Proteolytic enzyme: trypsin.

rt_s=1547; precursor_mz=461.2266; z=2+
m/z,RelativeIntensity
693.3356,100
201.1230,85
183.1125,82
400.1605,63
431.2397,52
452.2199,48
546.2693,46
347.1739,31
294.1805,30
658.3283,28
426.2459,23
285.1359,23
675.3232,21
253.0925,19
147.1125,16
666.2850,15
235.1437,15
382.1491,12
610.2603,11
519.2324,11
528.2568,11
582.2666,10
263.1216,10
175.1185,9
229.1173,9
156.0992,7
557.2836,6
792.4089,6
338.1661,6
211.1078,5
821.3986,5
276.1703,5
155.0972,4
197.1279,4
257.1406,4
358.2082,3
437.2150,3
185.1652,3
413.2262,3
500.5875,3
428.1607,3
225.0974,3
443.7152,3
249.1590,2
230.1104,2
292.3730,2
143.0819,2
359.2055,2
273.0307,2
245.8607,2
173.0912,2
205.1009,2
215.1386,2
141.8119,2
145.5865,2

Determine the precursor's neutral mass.
920.439 Da, the result of (m/z minus 1.00728) times 2.

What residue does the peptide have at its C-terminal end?
Lysine [K].

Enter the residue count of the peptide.
It contains 7 residues.

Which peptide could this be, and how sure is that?
EVFDHFK
Confidence: secure, 99%

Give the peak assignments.
147.1125 = y1; 294.1805 = y2; 431.2397 = y3; 546.2693 = y4; 693.3356 = y5; 347.1739 = y5 2+; 792.4089 = y6; 229.1173 = b2; 276.1703 = y2-H2O; 413.2262 = y3-H2O; 528.2568 = y4-H2O; 675.3232 = y5-H2O; 338.1661 = y5-H2O 2+; 211.1078 = b2-H2O; 610.2603 = b5-H2O; 201.1230 = a2; 452.2199 = precursor-H2O 2+; 225.0974 = internal-DH-CO; 253.0925 = internal-DH; 257.1406 = internal-HF-CO; 285.1359 = internal-HF; 400.1605 = internal-FDH